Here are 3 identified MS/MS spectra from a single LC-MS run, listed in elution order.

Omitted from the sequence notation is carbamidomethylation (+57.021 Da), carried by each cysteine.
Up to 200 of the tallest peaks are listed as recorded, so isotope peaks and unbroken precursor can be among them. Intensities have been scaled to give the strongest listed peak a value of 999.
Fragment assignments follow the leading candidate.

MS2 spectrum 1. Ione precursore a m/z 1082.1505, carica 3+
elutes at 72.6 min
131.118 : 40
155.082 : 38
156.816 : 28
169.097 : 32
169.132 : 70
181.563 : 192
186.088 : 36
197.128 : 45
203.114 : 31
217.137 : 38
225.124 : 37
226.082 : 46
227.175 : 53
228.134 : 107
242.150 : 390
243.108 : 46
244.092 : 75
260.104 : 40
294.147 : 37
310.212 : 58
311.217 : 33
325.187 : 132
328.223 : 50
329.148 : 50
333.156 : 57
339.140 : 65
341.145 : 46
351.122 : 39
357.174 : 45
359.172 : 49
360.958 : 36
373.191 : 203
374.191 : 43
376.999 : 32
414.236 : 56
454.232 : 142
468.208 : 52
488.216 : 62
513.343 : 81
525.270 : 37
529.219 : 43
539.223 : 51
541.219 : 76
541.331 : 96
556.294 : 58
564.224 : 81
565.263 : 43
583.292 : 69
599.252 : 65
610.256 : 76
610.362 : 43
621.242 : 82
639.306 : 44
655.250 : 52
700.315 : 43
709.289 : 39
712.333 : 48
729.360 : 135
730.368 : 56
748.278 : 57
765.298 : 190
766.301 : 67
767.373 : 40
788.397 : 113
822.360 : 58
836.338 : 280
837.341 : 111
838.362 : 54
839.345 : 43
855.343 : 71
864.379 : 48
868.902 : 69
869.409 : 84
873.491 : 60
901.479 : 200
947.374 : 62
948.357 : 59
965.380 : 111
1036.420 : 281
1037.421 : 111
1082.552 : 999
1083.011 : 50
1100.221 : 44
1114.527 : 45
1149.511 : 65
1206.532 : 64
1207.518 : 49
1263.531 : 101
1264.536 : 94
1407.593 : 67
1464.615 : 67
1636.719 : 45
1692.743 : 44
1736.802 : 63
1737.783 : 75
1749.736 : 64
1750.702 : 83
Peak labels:
186.088 → int. AGG
225.124 → b2-17
228.134 → int. GGI
242.150 → b2
243.108 → int. GGQ
325.187 → int. PVQ
329.148 → int. QEA
339.140 → int. GSGH
341.145 → int. NEP
359.172 → int. MLN
373.191 → b3
374.191 → b3 iso1
454.232 → int. LNEP
488.216 → int. MLNE
525.270 → int. PVQEA
564.224 → y4
583.292 → b5-17
621.242 → y5
712.333 → b6-17
729.360 → b6
730.368 → b6 iso1
748.278 → y7-17
765.298 → y7
766.301 → y7 iso1
836.338 → y8
837.341 → y8 iso1
947.374 → y9-18
948.357 → y9-17
965.380 → y9
1036.420 → y10
1037.421 → y10 iso1
1149.511 → y11
1206.532 → y12
1263.531 → y13
1264.536 → y13 iso1
1407.593 → y15
1464.615 → y16
1749.736 → y21
Ranking: {"IQMLNEPVQEAGGQGGGGGGGSGGIAEAGSGHMNY": "90%"}

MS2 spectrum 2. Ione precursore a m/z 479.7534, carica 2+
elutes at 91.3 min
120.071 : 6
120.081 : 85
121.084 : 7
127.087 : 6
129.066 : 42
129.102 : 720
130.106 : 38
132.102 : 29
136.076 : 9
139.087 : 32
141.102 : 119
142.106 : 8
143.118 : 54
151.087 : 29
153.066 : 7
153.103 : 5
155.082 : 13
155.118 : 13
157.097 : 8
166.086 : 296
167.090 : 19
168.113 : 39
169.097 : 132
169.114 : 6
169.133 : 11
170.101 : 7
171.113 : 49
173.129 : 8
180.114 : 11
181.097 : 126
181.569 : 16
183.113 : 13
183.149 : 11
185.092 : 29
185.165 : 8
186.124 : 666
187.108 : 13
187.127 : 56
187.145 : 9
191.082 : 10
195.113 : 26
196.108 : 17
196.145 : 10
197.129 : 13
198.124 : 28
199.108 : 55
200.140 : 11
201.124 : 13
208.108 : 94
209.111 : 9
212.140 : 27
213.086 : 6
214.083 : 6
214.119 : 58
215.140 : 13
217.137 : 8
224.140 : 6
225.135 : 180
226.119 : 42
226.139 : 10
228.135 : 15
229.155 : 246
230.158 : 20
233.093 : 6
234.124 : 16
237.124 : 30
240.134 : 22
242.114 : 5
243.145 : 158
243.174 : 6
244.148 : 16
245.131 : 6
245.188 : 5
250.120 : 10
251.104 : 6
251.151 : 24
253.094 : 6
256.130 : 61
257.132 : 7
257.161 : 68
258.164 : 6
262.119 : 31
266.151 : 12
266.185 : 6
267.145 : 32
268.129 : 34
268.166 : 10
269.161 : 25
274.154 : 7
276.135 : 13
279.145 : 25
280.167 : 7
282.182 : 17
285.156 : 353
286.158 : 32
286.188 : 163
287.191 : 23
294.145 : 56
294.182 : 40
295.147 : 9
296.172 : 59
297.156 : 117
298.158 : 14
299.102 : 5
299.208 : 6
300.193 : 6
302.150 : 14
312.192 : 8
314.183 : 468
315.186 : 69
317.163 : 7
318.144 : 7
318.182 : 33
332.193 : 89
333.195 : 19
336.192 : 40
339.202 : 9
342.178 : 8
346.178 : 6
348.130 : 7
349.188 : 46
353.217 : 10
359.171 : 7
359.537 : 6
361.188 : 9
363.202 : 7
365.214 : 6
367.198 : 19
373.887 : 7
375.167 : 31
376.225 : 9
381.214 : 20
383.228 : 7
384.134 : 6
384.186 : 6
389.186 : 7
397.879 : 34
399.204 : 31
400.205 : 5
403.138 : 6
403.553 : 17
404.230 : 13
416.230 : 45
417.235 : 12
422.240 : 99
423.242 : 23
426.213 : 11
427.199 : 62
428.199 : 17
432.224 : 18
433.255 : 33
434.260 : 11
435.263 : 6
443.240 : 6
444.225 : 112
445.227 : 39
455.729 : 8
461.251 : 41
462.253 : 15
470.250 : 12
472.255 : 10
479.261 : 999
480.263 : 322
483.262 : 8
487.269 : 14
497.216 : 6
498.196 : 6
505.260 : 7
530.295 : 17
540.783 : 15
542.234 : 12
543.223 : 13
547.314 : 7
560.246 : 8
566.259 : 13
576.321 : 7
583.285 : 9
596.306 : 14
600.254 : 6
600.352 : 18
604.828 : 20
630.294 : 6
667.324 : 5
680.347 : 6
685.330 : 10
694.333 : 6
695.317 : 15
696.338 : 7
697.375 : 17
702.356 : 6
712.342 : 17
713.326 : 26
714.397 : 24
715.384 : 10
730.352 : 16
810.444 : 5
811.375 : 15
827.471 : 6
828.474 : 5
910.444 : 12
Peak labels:
120.081 → immonium F
121.084 → immonium F iso1
132.102 → y1
143.118 → a2
153.103 → b2-18
171.113 → b2
200.140 → a3
228.135 → b3
229.155 → y2
230.158 → y2 iso1
314.183 → a4
315.186 → a4 iso1
342.178 → b4
376.225 → y3
530.295 → y5
566.259 → b7-17
583.285 → b7
702.356 → a8
712.342 → b8-18
713.326 → b8-17
730.352 → b8
Ranking: {"GLGNSPGFPL": "90%"}

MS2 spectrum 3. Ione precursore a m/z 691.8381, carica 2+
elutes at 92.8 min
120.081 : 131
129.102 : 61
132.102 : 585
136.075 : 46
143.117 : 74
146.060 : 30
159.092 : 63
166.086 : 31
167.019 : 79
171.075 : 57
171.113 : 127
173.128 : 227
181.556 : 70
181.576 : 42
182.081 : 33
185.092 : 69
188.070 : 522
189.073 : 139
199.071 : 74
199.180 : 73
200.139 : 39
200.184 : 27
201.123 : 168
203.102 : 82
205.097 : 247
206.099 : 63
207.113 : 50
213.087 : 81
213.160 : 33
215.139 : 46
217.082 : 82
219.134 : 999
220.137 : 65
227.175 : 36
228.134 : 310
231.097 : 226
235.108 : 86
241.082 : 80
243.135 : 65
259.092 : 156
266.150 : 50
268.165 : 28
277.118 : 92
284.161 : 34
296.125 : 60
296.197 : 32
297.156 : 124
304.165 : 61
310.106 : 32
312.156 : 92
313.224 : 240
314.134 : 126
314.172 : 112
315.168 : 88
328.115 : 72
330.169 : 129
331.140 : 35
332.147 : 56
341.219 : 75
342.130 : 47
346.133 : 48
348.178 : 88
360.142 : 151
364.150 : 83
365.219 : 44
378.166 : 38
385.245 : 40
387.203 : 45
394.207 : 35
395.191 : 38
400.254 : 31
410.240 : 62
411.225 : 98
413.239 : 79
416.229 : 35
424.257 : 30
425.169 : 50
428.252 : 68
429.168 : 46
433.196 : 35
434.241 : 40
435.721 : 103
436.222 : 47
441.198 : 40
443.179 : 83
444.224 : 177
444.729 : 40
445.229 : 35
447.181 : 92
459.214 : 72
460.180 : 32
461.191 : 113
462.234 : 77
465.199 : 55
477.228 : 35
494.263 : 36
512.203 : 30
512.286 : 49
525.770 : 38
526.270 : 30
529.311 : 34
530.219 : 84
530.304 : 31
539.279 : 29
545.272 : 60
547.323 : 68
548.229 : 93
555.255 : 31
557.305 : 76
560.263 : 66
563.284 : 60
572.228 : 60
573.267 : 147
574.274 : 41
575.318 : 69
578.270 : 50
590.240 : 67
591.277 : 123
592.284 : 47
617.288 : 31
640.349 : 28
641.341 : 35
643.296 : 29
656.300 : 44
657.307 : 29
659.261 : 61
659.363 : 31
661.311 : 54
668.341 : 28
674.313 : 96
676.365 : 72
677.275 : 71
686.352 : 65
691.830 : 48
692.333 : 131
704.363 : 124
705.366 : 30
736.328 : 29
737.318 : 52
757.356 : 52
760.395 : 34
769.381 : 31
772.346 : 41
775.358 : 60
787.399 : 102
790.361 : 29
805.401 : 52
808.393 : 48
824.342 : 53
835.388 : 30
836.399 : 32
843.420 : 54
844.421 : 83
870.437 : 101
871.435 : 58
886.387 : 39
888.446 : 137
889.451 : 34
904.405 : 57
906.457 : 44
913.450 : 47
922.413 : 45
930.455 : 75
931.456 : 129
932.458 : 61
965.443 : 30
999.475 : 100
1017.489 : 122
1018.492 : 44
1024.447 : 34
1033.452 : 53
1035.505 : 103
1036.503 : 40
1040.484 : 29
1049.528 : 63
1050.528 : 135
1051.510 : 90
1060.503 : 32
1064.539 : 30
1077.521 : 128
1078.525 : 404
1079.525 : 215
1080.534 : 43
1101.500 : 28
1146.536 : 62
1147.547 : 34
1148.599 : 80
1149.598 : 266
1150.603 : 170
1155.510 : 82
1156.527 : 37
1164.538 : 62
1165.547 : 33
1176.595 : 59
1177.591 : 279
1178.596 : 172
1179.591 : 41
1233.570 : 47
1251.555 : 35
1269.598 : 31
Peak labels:
120.081 → immonium F
132.102 → y1
143.117 → a2
171.113 → b2
200.139 → a3
201.123 → y2-18
219.134 → y2
220.137 → y2 iso1
228.134 → b3
313.224 → a4
314.134 → int. ETT-18
315.168 → int. GGLS
330.169 → y3-18
332.147 → int. ETT
341.219 → b4
342.130 → int. TEE-18
348.178 → y3
360.142 → int. TEE
364.150 → int. SFE
378.166 → int. FET
400.254 → a5
410.240 → b5-18
428.252 → b5
459.214 → y4-18
461.191 → int. ETTE
465.199 → int. SFET
547.323 → a6
557.305 → b6-18
560.263 → y5-18
575.318 → b6
578.270 → y5
661.311 → y6-18
676.365 → a7
686.352 → b7-18
704.363 → b7
705.366 → b7 iso1
787.399 → b8-18
805.401 → b8
888.446 → b9-18
889.451 → b9-18 iso1
906.457 → b9
1017.489 → b10-18
1018.492 → b10-18 iso1
1024.447 → y9-18
1035.505 → b10
1036.503 → b10 iso1
1146.536 → b11-18
1147.547 → b11-18 iso1
1164.538 → b11
1165.547 → b11 iso1
1233.570 → b12-18
1251.555 → b12
1269.598 → y12
Ranking: {"IGGLSFETTEESL": "99%"}
Probably co-isolated: ILDTREDSFVW, 2+, precursor 690.84. Ions: y1 205.097, b2 227.175, y2 304.165, b7 843.420, b8 930.455, b9 1077.521, b10 1176.595

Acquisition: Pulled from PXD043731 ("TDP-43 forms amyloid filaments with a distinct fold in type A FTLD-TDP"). The analysed material came from Homo sapiens. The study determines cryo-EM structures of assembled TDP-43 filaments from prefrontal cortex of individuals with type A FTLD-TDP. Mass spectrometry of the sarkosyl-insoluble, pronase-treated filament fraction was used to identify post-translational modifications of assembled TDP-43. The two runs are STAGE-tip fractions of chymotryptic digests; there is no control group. Sarkosyl-insoluble, pronase-treated TDP-43 filaments dissolved in HFIP, reduced, alkylated, chymotrypsin-digested, STAGE-tip fractionated; nanoLC C18 (HSS T3) on Orbitrap Eclipse, DDA HCD MS2. The peptides come from proteins digested with chymotrypsin. Instrument used: Orbitrap Eclipse. Fragmentation used: HCD.